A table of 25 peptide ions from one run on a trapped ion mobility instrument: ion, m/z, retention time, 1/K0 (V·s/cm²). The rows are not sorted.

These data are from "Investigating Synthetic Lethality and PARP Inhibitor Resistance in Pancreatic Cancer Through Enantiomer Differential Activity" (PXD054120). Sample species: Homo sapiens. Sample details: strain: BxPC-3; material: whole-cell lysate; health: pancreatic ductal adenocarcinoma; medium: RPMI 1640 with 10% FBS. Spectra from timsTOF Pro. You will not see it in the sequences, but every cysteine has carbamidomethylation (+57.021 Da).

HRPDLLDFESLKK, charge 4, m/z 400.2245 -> 1/K0 0.732, RT 29.0 min
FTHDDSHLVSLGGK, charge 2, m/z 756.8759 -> 1/K0 1.041, RT 22.2 min
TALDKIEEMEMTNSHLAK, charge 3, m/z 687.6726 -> 1/K0 0.949, RT 34.3 min
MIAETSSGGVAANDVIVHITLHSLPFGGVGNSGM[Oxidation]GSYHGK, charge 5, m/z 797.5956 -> 1/K0 1.031, RT 45.1 min
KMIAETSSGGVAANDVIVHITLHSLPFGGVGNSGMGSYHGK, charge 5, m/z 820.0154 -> 1/K0 1.060, RT 43.4 min
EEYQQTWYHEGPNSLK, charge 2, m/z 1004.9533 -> 1/K0 1.145, RT 24.2 min
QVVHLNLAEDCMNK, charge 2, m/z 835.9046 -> 1/K0 1.119, RT 28.2 min
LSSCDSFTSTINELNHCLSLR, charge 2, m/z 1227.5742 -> 1/K0 1.266, RT 46.6 min
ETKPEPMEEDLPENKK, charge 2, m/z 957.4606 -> 1/K0 1.104, RT 18.9 min
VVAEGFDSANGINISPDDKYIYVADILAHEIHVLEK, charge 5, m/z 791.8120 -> 1/K0 1.003, RT 56.5 min
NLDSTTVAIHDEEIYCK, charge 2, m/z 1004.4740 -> 1/K0 1.186, RT 30.7 min
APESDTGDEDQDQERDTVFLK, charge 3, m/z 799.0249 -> 1/K0 0.939, RT 27.1 min
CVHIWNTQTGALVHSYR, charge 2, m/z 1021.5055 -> 1/K0 1.166, RT 29.3 min
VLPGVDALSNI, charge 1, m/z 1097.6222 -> 1/K0 1.236, RT 48.7 min
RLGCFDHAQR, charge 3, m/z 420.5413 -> 1/K0 0.757, RT 13.4 min
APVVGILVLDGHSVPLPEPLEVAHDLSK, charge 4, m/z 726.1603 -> 1/K0 1.026, RT 53.6 min
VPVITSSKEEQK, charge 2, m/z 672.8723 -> 1/K0 1.007, RT 15.4 min
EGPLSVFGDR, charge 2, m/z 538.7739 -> 1/K0 0.846, RT 53.3 min
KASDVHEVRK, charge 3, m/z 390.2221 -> 1/K0 0.716, RT 5.1 min
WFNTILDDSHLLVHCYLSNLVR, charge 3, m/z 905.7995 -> 1/K0 1.073, RT 56.6 min
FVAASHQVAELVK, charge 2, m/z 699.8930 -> 1/K0 1.069, RT 27.1 min
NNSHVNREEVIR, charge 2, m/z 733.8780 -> 1/K0 1.002, RT 12.0 min
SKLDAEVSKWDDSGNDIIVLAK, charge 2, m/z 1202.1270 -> 1/K0 1.268, RT 39.0 min
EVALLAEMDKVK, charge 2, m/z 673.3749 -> 1/K0 1.020, RT 36.6 min
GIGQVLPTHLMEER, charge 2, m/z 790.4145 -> 1/K0 1.066, RT 35.7 min